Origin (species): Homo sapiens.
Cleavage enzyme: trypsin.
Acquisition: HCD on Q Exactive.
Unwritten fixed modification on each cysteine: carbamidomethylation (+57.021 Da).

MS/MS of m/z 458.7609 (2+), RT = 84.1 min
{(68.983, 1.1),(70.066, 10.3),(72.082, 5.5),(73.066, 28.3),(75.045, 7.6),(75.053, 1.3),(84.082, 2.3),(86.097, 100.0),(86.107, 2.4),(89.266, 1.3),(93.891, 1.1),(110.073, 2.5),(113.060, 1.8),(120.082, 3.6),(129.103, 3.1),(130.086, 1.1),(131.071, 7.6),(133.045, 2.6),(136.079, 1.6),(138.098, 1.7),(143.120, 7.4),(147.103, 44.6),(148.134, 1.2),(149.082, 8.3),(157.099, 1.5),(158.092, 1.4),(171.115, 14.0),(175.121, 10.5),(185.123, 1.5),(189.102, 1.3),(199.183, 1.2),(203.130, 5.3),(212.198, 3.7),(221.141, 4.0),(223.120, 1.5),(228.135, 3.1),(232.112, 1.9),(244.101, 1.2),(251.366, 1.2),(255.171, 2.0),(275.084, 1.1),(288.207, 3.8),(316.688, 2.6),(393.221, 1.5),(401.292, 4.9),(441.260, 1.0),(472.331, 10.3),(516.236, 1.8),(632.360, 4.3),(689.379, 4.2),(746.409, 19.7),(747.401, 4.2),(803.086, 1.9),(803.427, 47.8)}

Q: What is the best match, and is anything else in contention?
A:
  LGGGCALLR: 99%

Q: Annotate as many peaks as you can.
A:
| m/z | ion |
|---|---|
| 175.121 | y1 |
| 288.207 | y2 |
| 401.292 | y3 |
| 472.331 | y4 |
| 632.360 | y5 |
| 316.688 | y5 2+ |
| 689.379 | y6 |
| 746.409 | y7 |
| 803.427 | y8 |
| 171.115 | b2 |
| 228.135 | b3 |
| 516.236 | b6 |
| 158.092 | y1-NH3 |
| 143.120 | a2 |
| 275.084 | int GGC |
| 86.097 | immonium L/I |
| 133.045 | immonium C(cam) |

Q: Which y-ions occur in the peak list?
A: y1, y2, y3, y4, y5, y6, y7 and y8.

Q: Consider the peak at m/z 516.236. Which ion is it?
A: Identity of m/z 516.236: b6 - the first 6 residues (LGGGCA), charge 1+.

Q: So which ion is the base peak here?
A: Assignment for m/z 86.097: immonium L/I, i.e. the immonium ion of leucine or isoleucine.

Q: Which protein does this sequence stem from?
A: 60 kDa heat shock protein, mitochondrial (HSPD1, P10809), residues 438 to 446.